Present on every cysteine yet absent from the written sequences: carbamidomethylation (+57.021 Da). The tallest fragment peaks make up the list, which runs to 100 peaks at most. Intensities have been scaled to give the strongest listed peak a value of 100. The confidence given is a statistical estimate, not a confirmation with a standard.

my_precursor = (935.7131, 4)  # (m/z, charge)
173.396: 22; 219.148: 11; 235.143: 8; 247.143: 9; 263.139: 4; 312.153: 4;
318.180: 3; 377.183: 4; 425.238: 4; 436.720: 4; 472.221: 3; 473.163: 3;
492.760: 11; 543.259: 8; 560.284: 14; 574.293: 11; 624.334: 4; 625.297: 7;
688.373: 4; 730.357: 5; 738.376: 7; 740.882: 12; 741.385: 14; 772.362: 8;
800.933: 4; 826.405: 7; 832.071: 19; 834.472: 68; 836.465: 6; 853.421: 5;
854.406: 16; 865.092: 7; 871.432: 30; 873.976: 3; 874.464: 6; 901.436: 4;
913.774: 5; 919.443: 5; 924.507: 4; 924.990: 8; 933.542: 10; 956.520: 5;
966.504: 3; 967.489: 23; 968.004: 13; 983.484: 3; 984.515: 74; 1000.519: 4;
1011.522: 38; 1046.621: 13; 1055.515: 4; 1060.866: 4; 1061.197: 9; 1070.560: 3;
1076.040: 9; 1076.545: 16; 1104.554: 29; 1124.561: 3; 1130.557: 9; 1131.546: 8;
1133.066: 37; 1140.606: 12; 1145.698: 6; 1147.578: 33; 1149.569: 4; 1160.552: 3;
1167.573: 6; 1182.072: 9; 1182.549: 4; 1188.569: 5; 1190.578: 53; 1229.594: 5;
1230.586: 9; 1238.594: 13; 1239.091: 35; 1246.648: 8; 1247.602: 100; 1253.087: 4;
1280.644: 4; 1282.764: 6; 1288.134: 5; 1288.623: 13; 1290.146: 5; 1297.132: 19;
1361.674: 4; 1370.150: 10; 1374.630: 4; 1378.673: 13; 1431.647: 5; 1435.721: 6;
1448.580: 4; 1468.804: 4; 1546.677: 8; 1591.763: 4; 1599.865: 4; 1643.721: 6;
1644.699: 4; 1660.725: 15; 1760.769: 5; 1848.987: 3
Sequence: FVAGNAPDVIYVNN(+0.98)GGESSTFMADHVLVPLNSYIK (95%)
Modified residues: deamidation on N14
Calculated mass: 3738.8240 Da
Share of listed intensity explained: 75%
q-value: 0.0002
Order not fixed by the main ion series: F1-V2, G4-A6, P7-D8, S19-T20, A23-D24, P29-L30, N31-K35
Peaks accounted for: 624.334 [y5] | 834.472 [y7] | 933.542 [y8] | 1046.621 [y9] | 1145.698 [y10] | 1282.764 [y11] | 1468.804 [y13] | 1599.865 [y14] | 873.976 [y15²⁺] | 968.004 [y17²⁺] | 1011.522 [y18²⁺] | 1076.040 [y19²⁺] | 1104.554 [y20²⁺] | 1133.066 [y21²⁺] | 1190.578 [y22²⁺] | 1247.602 [y23²⁺] | 832.071 [y23³⁺] | 1297.132 [y24²⁺] | 865.092 [y24³⁺] | 1378.673 [y25²⁺] | 919.443 [y25³⁺] | 1060.866 [y29³⁺] | 247.143 [b2] | 318.180 [b3] | 560.284 [b6] | 772.362 [b8] | 871.432 [b9] | 984.515 [b10] | 1147.578 [b11] | 1246.648 [b12] | 1124.561 [y21-NH3²⁺] | 1182.072 [y22-NH3²⁺] | 1238.594 [y23-H2O²⁺] | 1239.091 [y23-NH3²⁺] | 1288.134 [y24-H2O²⁺] | 1288.623 [y24-NH3²⁺] | 1370.150 [y25-NH3²⁺] | 472.221 [b5-NH3] | 543.259 [b6-NH3] | 853.421 [b9-H2O] | 854.406 [b9-NH3] | 966.504 [b10-H2O] | 967.489 [b10-NH3] | 1130.557 [b11-NH3] | 219.148 [a2] | 956.520 [a10] | 235.143 [internal YV-CO] | 263.139 [internal YV] | 312.153 [internal PDV] | 377.183 [internal YVN] | 425.238 [internal PDVI] | 1061.197 [y29³⁺ 13C] | 1076.545 [y19²⁺ 13C]

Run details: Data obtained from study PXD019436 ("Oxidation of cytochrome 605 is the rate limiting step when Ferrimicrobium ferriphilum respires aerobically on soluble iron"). Origin (species): Ferrimicrobium acidiphilum DSM 19497. The sample: run type: fraction series; strain: DSM 19497; material: cells; fraction: basic reverse phase fraction 02. Enzyme: trypsin. MS2 spectra: HCD, acquired on Orbitrap Fusion.